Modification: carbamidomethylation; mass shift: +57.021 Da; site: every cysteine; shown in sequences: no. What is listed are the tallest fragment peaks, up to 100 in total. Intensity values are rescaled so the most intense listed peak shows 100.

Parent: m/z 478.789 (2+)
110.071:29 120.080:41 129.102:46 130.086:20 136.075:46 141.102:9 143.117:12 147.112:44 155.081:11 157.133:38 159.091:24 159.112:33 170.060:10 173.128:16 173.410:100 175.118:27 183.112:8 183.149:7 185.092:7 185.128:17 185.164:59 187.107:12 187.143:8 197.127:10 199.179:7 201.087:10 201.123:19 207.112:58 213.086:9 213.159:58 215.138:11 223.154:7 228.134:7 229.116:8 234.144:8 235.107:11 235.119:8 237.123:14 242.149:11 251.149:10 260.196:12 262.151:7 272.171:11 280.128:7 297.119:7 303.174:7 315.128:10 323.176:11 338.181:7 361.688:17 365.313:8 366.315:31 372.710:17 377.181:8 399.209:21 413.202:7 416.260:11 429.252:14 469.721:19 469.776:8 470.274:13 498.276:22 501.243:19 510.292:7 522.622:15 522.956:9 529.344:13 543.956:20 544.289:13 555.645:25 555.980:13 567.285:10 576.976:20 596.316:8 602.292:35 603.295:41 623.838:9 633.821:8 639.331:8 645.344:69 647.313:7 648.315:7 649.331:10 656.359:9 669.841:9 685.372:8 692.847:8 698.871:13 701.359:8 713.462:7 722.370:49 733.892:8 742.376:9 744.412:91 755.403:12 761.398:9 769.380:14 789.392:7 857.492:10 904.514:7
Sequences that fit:
  VLVFVHSR	99%
Mods: none | Molecular formula: C45H73N13O10 | Theoretical neutral mass: 955.5603 Da | Share of listed intensity explained: 28% | Backbone bonds with an ion: 7 of 7 | From protein: U5 small nuclear ribonucleoprotein 200 kDa helicase (SNRNP200, O75643) | Observed mass: 955.563 Da | Order not shown by the fragments: none
Assignments: imm H (110.07), imm F (120.08), y1 (175.12), a2 (185.16), b2 (213.16), y2 (262.15), y5^2 (323.18), y6^2 (372.71), y3 (399.21), y7^2 (429.25), prec-H2O^2 (469.78), prec-NH3^2 (470.27), y4 (498.28), y5 (645.34), y6 (744.41), y7 (857.49)

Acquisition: The sample was sourced from Homo sapiens. Proteolysis: trypsin. The peptide ions were fragmented by HCD; the mass spectrometer was Orbitrap Fusion.